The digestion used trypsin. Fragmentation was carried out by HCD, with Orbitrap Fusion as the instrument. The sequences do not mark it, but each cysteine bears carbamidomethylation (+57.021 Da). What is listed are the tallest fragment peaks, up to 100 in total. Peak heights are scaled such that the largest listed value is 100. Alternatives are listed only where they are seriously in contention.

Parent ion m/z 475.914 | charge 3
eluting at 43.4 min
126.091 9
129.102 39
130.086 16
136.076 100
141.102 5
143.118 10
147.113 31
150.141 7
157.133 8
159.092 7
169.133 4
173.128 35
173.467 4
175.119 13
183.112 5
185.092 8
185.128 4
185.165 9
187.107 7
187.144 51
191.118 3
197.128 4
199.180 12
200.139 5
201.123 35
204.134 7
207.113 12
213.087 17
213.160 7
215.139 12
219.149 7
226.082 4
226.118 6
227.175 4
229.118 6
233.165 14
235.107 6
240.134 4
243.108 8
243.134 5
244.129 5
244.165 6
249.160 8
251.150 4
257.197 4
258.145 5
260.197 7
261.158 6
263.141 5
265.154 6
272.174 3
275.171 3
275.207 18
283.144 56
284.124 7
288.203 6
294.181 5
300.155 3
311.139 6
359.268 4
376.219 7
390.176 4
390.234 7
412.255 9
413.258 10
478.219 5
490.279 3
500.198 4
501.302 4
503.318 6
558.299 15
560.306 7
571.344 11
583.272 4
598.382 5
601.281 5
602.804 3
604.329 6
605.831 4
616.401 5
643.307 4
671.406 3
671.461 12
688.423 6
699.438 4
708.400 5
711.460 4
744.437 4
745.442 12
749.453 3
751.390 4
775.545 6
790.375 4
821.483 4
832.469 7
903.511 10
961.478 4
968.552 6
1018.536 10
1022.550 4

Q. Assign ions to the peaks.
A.
- y_1 +K, 147.113
- y_2 +K, 275.207
- y_3 +D, 390.234
- y_4 +L, 503.318
- y_5 +L, 616.401
- y_6 +E, 745.442
- y_7 +S, 832.469
- y_8 +A, 903.511
- y_9 +D, 1018.536
- y_10^2+ +P, 558.299
- b_2 +FY, 311.139
- y_1-18, 129.102
- y_1-17, 130.086
- y_2-18, 257.197
- y_3-17^2+, 187.107
- b_3-18, 390.176
- a_2, 283.144
- int(PDA), 284.124
- int(PDASE), 500.198
- imm(Y), 136.076

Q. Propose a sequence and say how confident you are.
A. FYPDASELLDKK
Confidence: 0.99
Competing matches: nothing close